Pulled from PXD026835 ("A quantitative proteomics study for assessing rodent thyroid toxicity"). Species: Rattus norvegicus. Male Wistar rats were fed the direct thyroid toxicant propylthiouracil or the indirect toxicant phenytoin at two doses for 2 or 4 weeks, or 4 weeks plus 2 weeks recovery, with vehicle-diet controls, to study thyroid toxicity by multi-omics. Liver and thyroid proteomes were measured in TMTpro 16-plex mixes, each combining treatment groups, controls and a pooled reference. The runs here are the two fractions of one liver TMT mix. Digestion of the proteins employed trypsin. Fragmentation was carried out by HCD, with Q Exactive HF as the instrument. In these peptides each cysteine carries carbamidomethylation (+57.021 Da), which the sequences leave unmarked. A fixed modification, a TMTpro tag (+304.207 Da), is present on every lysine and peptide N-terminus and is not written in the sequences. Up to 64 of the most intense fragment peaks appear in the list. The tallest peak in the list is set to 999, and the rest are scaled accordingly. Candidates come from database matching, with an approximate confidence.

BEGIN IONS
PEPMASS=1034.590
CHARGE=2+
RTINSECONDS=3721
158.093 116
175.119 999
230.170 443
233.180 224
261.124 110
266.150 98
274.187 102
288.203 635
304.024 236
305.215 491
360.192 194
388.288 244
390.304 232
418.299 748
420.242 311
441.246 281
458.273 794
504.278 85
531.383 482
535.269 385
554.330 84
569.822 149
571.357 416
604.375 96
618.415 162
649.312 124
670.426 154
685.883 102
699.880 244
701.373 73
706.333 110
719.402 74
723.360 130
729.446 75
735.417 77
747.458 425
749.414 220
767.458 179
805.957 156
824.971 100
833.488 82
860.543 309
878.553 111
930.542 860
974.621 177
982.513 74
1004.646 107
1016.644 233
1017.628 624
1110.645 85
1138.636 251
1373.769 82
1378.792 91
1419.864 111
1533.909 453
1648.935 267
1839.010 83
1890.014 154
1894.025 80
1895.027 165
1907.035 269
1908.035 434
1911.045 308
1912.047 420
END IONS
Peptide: DDNGKPYVLPSVR - 0.99
Formula: C80[13C]14H152N20[15N]4O27; Cleavages seen: 11 of 12; Residues whose order the peaks leave open: P10-S11
Matched peaks: [(158.09, "y1-NH3"), (175.12, "y1"), (261.12, "int(PY)"), (274.19, "y2"), (305.22, "tag ion"), (360.19, "int(PYV)"), (420.24, "b1"), (441.25, "y4-NH3"), (458.27, "y4"), (535.27, "b2"), (554.33, "y5-NH3"), (571.36, "y5"), (604.38, "int(NGK)"), (649.31, "b3"), (670.43, "y6"), (699.88, "b7++"), (706.33, "b4"), (719.40, "int(DNGK)"), (749.41, "b8++"), (767.46, "y11++"), (805.96, "b9++"), (824.97, "y12++"), (833.49, "y7"), (930.54, "y8"), (1110.65, "a5"), (1138.64, "b5"), (1419.86, "y10"), (1533.91, "y11"), (1648.94, "y12")]